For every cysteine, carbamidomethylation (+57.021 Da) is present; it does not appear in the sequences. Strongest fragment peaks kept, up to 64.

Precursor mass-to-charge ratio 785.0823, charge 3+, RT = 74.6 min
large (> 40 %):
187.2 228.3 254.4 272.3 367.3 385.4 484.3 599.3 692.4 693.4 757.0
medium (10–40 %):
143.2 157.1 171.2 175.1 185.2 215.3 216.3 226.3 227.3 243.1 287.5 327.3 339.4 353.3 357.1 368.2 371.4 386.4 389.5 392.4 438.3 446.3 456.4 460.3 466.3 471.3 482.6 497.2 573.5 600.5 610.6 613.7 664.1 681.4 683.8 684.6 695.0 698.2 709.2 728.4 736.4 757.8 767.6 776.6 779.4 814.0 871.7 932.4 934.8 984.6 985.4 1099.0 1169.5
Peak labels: y1+ +R 175.1; y5+ 599.3; y6+ +H 736.4; y11++ 664.1; y12++ +G 692.4; y13++ +E 757.0; y18++ 984.6; y20+++ +TI 728.4; b2+ +GL 171.2; b3+ +T 272.3; b4+ +I 385.4; y1-H2O+ 157.1; b4-H2O+ 367.3; b5-H2O+ 466.3; a2+ 143.2; b5+ or y4-H2O+ 484.3; b4+ iso1 386.4
Candidates, best first: {"GLTIVGSVLEGTFLDNHPQAQR with an M+1 precursor": "highly likely, 90%"}
Chemical formula: C103H166N30O33 | Monoisotopic mass: 2351.2234 Da | Share of listed intensity explained: 37% | Cleavages seen: 9 of 21 | Observed mass: 2352.225 Da (M+1 peak)

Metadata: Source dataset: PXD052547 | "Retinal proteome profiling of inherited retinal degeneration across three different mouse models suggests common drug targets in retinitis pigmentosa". This sample is of Mus musculus origin. Proteins were proteolysed with trypsin. MS/MS on Orbitrap Fusion Lumos, fragmentation by HCD. Fragment m/z values are accurate only to about 0.5.